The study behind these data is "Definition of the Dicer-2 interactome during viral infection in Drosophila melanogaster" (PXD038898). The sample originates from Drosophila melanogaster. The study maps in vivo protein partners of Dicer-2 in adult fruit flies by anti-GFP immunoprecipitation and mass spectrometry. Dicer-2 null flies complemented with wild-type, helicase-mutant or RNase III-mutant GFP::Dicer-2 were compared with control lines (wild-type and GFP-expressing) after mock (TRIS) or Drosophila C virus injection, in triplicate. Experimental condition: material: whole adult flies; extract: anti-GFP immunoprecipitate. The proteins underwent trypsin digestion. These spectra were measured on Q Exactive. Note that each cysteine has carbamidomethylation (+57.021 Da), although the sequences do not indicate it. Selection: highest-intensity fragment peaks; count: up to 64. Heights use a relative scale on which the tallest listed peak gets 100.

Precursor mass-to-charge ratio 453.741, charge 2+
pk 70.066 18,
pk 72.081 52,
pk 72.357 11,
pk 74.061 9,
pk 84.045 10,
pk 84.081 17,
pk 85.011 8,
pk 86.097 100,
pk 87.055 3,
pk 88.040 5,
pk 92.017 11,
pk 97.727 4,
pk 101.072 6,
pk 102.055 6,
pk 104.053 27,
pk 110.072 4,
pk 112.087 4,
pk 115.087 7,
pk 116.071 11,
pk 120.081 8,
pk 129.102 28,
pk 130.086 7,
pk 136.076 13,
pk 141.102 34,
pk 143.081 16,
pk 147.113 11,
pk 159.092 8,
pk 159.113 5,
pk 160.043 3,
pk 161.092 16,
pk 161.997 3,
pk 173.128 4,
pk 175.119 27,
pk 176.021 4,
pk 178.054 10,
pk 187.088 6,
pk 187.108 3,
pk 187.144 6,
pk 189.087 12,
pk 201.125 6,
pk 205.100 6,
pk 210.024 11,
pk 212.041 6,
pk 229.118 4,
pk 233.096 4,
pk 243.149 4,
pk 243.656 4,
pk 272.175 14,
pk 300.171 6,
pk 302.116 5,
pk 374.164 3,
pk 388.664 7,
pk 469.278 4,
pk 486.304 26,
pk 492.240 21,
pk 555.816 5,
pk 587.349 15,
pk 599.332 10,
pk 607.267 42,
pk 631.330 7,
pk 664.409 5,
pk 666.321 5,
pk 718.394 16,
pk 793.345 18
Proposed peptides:
1. STMTPTLR: 0.95
Monoisotopic mass: 905.4641 Da
Explained intensity: 36%
Backbone bonds with an ion: 4 of 7
Neutral mass: 905.467 Da
Residues whose order the peaks leave open: S1-T2, P5-L7
Peak labels: y1 +R 175.119, y4 +PTL 486.304, y4++ 243.656, y5 +T 587.349, y6 +M 718.394, b2 +ST 189.087, y4-NH3 469.278, b3-H2O 302.116, a2 161.092, Imm-P 70.066, Imm-T 74.061, Imm-L/I 86.097, Imm-M 104.053, Imm-R-NH3 112.087